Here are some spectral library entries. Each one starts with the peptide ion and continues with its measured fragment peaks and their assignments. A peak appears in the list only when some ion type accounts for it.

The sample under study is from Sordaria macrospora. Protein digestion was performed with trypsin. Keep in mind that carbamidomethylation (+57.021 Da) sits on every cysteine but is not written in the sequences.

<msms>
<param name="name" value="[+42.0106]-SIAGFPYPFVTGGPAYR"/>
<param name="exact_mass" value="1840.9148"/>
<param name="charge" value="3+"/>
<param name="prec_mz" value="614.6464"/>
<moz>136.076 175.119 201.123 225.123 233.128 243.134 245.128 261.123 314.170 344.195 371.191 506.267 563.290 620.314 721.366 820.428 967.495 1064.546</moz>
<int>12.7 8.6 4.3 69.9 51.2 41.9 37.2 18.2 53.5 15.8 40.0 6.9 23.0 66.1 100.0 61.6 20.7 72.0</int>
<ann>"imm. Y" "y1" "int VT" "b2-H2O" "int PY-CO" "b2" "y4-NH3++" "int PY" "b3" "int PFV" "b4" "y4" "y5" "y6" "y7" "y8" "y9" "y10"</ann>
</msms>
Confidence: very strong, 99%